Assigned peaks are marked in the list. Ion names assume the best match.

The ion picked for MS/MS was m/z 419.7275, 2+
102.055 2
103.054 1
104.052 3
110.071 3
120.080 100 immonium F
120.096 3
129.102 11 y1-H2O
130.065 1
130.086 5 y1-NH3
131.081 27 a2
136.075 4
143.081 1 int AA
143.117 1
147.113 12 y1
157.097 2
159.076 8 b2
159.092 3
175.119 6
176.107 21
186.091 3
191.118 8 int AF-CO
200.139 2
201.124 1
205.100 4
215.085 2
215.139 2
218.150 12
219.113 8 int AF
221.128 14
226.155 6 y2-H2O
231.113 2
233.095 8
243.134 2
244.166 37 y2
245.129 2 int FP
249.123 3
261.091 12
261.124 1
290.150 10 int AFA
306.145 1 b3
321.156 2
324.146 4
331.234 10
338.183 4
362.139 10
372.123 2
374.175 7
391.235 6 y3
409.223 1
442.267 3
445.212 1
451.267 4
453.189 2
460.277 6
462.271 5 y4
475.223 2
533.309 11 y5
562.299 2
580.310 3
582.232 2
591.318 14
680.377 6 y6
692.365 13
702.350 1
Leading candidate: SAFAAFPK - 99%
Formula: C41H59N9O10; Bond coverage: 6 of 7; From protein: Complement C3 (C3, A0A6J2C6Z1); Location: 1063-1070; Taxon: Zalophus californianus; Termini: one end was not made by the enzyme

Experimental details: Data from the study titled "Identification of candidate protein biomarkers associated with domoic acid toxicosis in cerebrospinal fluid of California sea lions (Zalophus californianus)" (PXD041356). The specimen is from Zalophus californianus. Experimental condition: material: cerebrospinal fluid; setting: stranded animals in rehabilitation, collected post-mortem. Proteins were proteolysed with trypsin. Measurements were performed with Orbitrap Fusion Lumos as the instrument.